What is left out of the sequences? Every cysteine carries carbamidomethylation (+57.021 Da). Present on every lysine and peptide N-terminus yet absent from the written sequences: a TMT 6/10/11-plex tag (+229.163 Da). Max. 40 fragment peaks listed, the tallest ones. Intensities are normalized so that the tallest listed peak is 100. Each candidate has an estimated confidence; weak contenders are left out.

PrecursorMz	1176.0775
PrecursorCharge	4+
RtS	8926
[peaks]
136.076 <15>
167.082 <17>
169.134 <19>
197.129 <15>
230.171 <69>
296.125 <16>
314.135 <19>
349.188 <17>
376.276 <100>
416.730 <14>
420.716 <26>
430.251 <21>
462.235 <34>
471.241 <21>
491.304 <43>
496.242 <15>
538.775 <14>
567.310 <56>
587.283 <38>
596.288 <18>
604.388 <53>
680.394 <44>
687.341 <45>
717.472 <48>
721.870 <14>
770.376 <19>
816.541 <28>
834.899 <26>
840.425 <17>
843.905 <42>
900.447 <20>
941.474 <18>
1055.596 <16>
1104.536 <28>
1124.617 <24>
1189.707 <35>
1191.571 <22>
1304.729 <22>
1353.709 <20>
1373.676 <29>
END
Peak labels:
mz,ion
136.076,immonium Y
169.134,int PV-CO
197.129,int PV
230.171,tag ion
296.125,int PSE-H2O
314.135,int PSE
376.276,y1
420.716,b5²⁺
430.251,b2
462.235,b6-H2O²⁺
471.241,b6²⁺
491.304,y2
567.310,b3
587.283,b8-H2O²⁺
596.288,b8²⁺
604.388,y3
680.394,b4
687.341,b10-H3PO4²⁺
717.472,y4
816.541,y5
840.425,b5
843.905,b13-H3PO4²⁺
900.447,b14-H3PO4²⁺
941.474,b6
1104.536,b7
1189.707,y8
1191.571,b8
1353.709,y20-H3PO4²⁺
1373.676,b10-H3PO4
Shortlist: {"AEHICTYSLS(+79.97)PSELPVASVEKDS(+79.97)PES(+79.97)PFEVIIDK": 0.60, "AEHICTYSLS(+79.97)PSELPVAS(+79.97)VEKDSPES(+79.97)PFEVIIDK": 0.15, "AEHICTYSLS(+79.97)PSELPVAS(+79.97)VEKDS(+79.97)PESPFEVIIDK": 0.10}
Same sequence; the site is what is uncertain.
Source protein: Reticulon-3 (Rtn3, Q9ES97); Residues: 208-241; Protein's organism: Mus musculus

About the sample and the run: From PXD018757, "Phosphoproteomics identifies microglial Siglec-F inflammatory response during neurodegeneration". Species: Mus musculus. Conditions of this sample: method: TMT labelled, phosphopeptide enrichment, LC-MS/MS. The proteins underwent trypsin digestion. Fragmentation mode: HCD.